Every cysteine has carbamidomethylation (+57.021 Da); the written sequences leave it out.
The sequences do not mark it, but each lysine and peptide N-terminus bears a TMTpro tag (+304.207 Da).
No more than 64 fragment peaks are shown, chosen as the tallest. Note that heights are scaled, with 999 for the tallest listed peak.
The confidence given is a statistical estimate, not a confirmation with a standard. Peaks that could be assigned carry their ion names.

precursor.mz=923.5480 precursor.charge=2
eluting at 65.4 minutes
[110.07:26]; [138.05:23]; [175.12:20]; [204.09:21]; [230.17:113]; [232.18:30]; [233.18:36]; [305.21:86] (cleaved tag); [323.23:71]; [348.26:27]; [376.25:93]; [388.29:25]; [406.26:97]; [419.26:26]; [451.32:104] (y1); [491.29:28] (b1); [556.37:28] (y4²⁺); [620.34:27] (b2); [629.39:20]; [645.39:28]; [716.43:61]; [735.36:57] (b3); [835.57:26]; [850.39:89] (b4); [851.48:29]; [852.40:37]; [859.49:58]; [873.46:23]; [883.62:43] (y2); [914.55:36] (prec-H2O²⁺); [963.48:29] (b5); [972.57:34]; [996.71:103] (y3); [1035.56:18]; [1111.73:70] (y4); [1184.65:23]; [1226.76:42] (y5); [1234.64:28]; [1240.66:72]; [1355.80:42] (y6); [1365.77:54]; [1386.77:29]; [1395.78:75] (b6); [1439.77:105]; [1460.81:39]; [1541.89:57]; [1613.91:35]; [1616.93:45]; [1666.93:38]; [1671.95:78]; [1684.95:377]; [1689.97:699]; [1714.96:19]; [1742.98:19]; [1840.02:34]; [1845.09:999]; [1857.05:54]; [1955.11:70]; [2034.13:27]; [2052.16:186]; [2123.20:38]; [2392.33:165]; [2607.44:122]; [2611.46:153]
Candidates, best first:
1) WEDDLKK, 90%
Modifications: only the fixed ones; Formula: C66[13C]21H139N13[15N]6O23; Bond coverage: 6 of 6; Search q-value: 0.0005; Observed mass: 1845.081 Da; Order not shown by the fragments: none

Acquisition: The sample was sourced from Rattus norvegicus. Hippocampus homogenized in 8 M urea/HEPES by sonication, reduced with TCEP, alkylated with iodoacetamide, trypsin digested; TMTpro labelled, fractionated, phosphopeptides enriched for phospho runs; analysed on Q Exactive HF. Conditions of this sample: material: hippocampus; time: young adult (8 weeks old at start); tmt mix: ethanol gavage and water gavage rats; fraction: 4. The proteins underwent trypsin digestion. Run on Q Exactive HF.